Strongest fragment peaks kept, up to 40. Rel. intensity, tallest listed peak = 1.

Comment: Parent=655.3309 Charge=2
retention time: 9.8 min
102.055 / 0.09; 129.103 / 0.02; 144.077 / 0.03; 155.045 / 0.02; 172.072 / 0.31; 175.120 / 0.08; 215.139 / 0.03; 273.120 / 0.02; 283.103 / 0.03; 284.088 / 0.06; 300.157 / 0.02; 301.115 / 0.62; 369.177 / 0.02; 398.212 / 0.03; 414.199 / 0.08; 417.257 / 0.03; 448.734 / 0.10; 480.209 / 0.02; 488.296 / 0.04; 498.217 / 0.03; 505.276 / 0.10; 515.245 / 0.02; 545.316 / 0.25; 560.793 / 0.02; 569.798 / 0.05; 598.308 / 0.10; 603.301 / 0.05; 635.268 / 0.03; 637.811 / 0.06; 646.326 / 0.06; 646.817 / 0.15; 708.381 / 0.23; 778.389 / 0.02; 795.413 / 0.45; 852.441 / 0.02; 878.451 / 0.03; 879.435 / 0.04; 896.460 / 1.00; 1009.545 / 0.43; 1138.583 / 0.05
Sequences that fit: {"NGEITSYGANKR": "99%"}
Theoretical neutral mass: 1308.6422 Da | Explained intensity: 95% | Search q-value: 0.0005 | From protein: Glutamate synthase large subunit archaeal subunit 1 (MMP0080, Q6M138) | Residues: 197-208
Peaks accounted for: 896.460 is y8+; 301.115 is b3+; 795.413 is y7+; 1009.545 is y9+; 172.072 is b2+; 545.316 is y5+; 708.381 is y6+; 646.817 is p-NH3++; 505.276 is y9++; 598.308 is y11++; 448.734 is y8++; 102.055 is immonium E; 414.199 is b4+; 175.120 is y1+; 284.088 is b3-NH3+; 646.326 is p-H2O++; 569.798 is y10++; 1138.583 is y10+; 879.435 is y8-NH3+; 488.296 is y4+; 144.077 is a2+; 215.139 is IT internal; 878.451 is y8-H2O+; 498.217 is b5-NH3+; 283.103 is b3-H2O+; 398.212 is y7++; 417.257 is y3+; 155.045 is b2-NH3+; 515.245 is b5+; 560.793 is y10-H2O++; 273.120 is a3+; 300.157 is GEI internal; 778.389 is y7-NH3+

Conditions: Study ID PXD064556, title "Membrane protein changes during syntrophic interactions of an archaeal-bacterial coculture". Species in the dataset: Nitratidesulfovibrio vulgaris str. Hildenborough and Methanococcus maripaludis S2. The sample: treatment: monoculture; material: whole cells; medium: CCMA medium, anaerobic, 37 °C; time: stationary phase. Digested with trypsin. MS2 spectra: HCD, acquired on Orbitrap Exploris 480.